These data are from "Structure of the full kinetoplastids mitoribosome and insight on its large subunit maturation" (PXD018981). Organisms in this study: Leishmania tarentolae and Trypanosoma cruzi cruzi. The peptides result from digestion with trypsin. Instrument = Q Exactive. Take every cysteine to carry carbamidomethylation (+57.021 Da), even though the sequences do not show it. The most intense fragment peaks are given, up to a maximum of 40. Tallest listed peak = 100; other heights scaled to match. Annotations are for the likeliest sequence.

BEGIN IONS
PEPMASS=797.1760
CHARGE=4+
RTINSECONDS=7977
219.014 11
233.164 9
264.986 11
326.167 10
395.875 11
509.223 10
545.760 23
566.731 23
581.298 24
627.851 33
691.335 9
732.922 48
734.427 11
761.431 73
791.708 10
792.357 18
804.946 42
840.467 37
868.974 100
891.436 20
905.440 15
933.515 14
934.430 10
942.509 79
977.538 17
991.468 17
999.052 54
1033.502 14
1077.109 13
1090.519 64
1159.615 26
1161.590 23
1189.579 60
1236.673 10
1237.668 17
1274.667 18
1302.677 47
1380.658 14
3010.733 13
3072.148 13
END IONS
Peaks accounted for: 627.851 y10^2, 732.922 y12^2 +PL, 761.431 y13^2 +G, 804.946 y14^2 +S, 840.467 y15^2 +A, 868.974 y16^2 +G, 942.509 y17^2 +F, 999.052 y18^2 +L, 1077.109 y20^2 +GV, 792.357 b6, 905.440 b7 +L, 1033.502 b8 +Q, 1090.519 b9 +G, 545.760 b9^2, 1189.579 b10 +V, 1302.677 b11 +L, 977.538 y8-NH3, 1236.673 y10-H2O, 1237.668 y10-NH3, 933.515 y17-H2O^2, 1161.590 a10
Proposed sequence: VYDREELQGVLFGASGPLPYPPLQRIDR [highly likely]
Modified residues: none
Elemental formula: C145H225N39O42
Mass error: +2.5 ppm
Share of listed intensity explained: 75%
Cleavages seen: 12 of 27